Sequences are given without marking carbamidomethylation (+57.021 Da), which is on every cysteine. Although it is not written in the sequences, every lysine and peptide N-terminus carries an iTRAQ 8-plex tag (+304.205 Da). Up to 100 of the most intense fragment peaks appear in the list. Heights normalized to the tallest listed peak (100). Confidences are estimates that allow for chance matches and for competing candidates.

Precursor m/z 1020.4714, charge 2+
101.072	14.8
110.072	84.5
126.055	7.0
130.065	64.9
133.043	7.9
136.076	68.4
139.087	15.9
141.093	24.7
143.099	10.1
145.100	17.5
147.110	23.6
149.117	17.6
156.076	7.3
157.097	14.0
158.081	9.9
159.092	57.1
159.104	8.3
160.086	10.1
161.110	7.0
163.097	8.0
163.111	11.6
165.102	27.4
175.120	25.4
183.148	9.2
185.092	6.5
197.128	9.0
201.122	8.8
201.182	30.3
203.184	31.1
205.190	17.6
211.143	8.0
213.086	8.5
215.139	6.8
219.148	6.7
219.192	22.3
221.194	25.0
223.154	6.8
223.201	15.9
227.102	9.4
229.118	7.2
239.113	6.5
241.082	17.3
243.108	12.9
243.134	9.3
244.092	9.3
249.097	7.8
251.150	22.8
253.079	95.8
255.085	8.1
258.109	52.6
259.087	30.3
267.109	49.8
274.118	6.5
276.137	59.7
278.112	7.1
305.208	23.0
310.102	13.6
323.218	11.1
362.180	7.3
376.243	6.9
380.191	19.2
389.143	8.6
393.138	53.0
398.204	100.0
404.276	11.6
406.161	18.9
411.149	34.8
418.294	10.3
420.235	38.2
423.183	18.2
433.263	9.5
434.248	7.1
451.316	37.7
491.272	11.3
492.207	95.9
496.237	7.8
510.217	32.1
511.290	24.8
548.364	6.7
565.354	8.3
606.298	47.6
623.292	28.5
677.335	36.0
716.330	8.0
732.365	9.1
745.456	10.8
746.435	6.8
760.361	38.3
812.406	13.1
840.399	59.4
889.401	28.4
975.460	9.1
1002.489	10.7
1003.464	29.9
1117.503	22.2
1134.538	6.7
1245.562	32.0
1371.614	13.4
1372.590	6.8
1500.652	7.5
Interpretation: DADAYYNQWSVFQE
P(correct): 0.99
Alternatives: none found
Mods: only the fixed ones
Calculated mass: 2038.9215 Da
Precursor error: +3.3 ppm
Share of listed intensity explained: 27%
Specificity: one end was not made by the enzyme
Stretches of unproven order: W9-V11, F12-E14
Fragment assignments:
mz,ion
101.07,imm Q
136.08,imm Y
159.09,imm W
258.11,y2-H2O+
259.09,y2-NH3+
305.21,cleaved tag
406.16,y3-NH3+
420.24,b1+
423.18,y3+
491.27,b2+
606.30,b3+
677.34,b4+
812.41,a5+
840.40,b5+
975.46,a6+
1003.46,b6+
1117.50,b7+
1245.56,b8+
1500.65,b10-H2O+

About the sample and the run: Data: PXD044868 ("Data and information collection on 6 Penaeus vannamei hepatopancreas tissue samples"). The analysed material came from Penaeus vannamei. Conditions of this sample: material: hepatopancreas; treatment: white spot syndrome virus infection; time: 12 h post infection. Proteolysis: trypsin. What were the spectra measured on? Q Exactive HF.